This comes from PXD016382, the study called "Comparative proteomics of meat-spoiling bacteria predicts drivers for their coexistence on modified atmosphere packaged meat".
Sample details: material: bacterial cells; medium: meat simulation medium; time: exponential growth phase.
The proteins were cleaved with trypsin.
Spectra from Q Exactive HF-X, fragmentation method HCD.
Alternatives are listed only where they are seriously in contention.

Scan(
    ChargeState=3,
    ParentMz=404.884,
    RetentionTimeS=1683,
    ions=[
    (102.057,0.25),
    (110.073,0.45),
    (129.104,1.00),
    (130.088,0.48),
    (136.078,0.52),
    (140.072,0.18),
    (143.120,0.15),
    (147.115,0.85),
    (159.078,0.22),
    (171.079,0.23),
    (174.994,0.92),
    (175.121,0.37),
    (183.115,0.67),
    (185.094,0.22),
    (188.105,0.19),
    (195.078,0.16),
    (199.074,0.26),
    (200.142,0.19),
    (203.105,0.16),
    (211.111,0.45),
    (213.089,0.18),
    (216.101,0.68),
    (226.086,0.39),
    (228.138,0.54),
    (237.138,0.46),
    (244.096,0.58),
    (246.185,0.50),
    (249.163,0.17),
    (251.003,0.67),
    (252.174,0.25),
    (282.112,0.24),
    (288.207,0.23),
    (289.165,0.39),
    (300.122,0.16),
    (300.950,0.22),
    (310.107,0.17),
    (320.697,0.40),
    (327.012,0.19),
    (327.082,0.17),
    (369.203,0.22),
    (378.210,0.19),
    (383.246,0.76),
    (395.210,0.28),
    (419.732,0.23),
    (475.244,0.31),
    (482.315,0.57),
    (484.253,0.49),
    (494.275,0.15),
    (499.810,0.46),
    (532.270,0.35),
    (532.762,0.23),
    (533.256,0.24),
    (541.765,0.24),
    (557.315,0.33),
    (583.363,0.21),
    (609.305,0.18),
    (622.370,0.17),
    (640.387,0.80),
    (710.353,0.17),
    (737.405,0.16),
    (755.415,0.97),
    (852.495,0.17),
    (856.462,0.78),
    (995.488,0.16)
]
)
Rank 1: LNETN(deam)GTVHVK, probability 99%
PTMs: deamidation on N5 | Molecular formula: C51H85N15O19 | Theoretical neutral mass: 1211.6146 Da | Intensity explained: 58% | Bond coverage: 9 of 10 | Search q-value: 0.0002 | Organism: Leuconostoc gasicomitatum | Observed mass: 1211.630 Da | Order not shown by the fragments: L1-N2
Explained peaks: 147.12 -> y1; 246.19 -> y2; 383.25 -> y3; 482.32 -> y4; 583.36 -> y5; 640.39 -> y6; 320.70 -> y6(2+); 755.42 -> y7; 378.21 -> y7(2+); 856.46 -> y8; 228.14 -> b2; 129.10 -> y1-H2O; 130.09 -> y1-NH3; 622.37 -> y6-H2O; 737.41 -> y7-H2O; 369.20 -> y7-H2O(2+); 419.73 -> y8-H2O(2+); 484.25 -> y9-H2O(2+); 541.77 -> y10-NH3(2+); 211.11 -> b2-NH3; 200.14 -> a2; 159.08 -> int GT; 216.10 -> int NE-CO; 226.09 -> int NE-H2O; 237.14 -> int VH; 244.10 -> int NE; 395.21 -> int GTVH; 102.06 -> imm. E; 110.07 -> imm. H